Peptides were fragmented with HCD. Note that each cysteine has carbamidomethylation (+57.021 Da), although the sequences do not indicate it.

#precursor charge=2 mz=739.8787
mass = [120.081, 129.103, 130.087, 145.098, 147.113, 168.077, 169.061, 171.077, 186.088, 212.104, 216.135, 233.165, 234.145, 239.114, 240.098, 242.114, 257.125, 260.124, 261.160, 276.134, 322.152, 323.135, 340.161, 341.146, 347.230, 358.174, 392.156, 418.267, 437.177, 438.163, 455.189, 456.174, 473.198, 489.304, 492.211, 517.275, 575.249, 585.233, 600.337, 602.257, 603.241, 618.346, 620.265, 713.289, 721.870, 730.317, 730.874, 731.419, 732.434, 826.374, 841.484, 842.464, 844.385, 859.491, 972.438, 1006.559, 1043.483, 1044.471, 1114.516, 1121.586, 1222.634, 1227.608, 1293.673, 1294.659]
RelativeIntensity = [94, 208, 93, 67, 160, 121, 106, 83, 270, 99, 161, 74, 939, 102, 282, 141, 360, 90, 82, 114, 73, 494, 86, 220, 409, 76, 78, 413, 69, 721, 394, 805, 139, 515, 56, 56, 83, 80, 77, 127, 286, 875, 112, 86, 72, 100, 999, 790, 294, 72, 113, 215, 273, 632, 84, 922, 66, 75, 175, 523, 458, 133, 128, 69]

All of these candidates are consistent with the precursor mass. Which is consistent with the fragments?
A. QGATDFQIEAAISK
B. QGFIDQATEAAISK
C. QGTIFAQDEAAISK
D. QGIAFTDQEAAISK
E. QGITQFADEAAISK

QGATDFQIEAAISK, candidate A. Counting the matched b and y ions gives 16 for A, 8 for B, 8 for C, 9 for D and 8 for E.

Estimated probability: 99%
Fragment ions: 147.113 y1, 234.145 y2, 347.230 y3, 418.267 y4, 489.304 y5, 618.346 y6, 859.491 y8, 1006.559 y9, 1121.586 y10, 1222.634 y11, 1293.673 y12, 186.088 b2, 257.125 b3, 358.174 b4, 473.198 b5, 620.265 b6, 129.103 y1-H2O, 130.087 y1-NH3, 216.135 y2-H2O, 600.337 y6-H2O, 841.484 y8-H2O, 842.464 y8-NH3, 168.077 b2-H2O, 169.061 b2-NH3, 239.114 b3-H2O, 240.098 b3-NH3, 340.161 b4-H2O, 341.146 b4-NH3, 455.189 b5-H2O, 456.174 b5-NH3, 602.257 b6-H2O, 603.241 b6-NH3, 730.317 b7-H2O, 844.385 b8-NH3, 972.438 b9-H2O, 1043.483 b10-H2O, 1044.471 b10-NH3, 1114.516 b11-H2O, 1227.608 b12-H2O, 730.874 prec-H2O++, 276.134 internal-FQ, 492.211 internal-TDFQ, 120.081 immonium F